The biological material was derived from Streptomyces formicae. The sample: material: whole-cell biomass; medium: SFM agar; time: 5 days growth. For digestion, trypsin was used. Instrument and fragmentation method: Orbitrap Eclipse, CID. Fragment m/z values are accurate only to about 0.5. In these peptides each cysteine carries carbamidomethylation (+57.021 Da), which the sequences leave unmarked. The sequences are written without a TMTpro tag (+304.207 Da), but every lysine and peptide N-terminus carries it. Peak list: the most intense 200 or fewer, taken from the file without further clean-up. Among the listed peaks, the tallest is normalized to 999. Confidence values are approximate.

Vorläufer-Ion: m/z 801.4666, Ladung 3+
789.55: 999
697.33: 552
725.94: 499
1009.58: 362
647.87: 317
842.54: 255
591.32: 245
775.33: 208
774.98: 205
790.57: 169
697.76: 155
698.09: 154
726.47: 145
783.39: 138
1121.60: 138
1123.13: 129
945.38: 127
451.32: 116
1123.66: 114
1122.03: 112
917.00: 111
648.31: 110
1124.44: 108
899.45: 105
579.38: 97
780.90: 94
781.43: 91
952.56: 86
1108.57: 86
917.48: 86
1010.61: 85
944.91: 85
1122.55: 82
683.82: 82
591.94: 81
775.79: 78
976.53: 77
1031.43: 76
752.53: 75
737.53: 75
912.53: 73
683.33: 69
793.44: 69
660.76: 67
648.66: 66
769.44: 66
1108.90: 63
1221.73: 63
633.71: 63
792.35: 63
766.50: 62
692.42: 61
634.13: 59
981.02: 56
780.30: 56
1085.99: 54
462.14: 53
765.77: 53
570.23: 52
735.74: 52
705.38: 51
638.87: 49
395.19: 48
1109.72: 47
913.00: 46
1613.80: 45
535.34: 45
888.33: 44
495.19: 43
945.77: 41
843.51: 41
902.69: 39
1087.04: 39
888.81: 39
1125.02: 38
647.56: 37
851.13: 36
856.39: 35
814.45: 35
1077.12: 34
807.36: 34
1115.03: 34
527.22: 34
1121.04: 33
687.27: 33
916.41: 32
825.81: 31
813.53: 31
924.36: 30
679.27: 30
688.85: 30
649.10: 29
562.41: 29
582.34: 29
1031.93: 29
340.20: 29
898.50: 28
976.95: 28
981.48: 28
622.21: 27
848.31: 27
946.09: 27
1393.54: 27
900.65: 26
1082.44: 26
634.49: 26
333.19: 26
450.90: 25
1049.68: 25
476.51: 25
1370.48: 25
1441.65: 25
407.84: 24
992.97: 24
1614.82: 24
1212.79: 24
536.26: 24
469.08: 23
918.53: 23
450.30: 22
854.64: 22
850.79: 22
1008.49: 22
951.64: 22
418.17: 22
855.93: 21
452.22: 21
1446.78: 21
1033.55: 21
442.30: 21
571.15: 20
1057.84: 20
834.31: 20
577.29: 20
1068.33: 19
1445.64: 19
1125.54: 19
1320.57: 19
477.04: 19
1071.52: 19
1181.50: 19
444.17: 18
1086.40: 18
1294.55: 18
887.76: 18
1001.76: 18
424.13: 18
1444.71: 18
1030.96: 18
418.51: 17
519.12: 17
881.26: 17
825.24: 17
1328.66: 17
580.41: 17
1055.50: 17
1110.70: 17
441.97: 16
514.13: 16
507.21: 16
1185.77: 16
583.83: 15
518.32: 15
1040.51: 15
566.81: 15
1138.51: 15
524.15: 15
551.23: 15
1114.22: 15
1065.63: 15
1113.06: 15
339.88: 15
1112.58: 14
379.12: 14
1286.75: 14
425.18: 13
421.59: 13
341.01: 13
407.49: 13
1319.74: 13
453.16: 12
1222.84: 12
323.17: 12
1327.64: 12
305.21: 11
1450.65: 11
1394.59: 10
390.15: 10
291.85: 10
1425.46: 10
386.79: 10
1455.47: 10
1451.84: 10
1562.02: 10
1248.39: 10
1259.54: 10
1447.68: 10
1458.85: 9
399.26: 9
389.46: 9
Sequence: ITWHGPGQLVGYPIQK (prob. 99%)
Mods: only the fixed ones
Formula: C101[13C]14H178N24[15N]4O27
Precursor mass error: +0.5 ppm
Explained intensity: 41%
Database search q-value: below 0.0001
What each peak is:
451.32,y1
452.22,y1 13C
579.38,y2
580.41,y2 13C
591.32,b8++
647.87,b9++
692.42,y3
697.33,b10++
705.38,b3
725.94,b11++
752.53,y11++
780.90,y12++
789.55,y4
790.57,y4 13C
842.54,b4
843.51,b4 13C
855.93,b13++
899.45,b5
900.65,b5 13C
912.53,b14++
952.56,y5
976.53,b15++
1009.58,y6
1010.61,y6 13C
1108.57,y7
1221.73,y8
1222.84,y8 13C
1613.80,b12
1614.82,b12 13C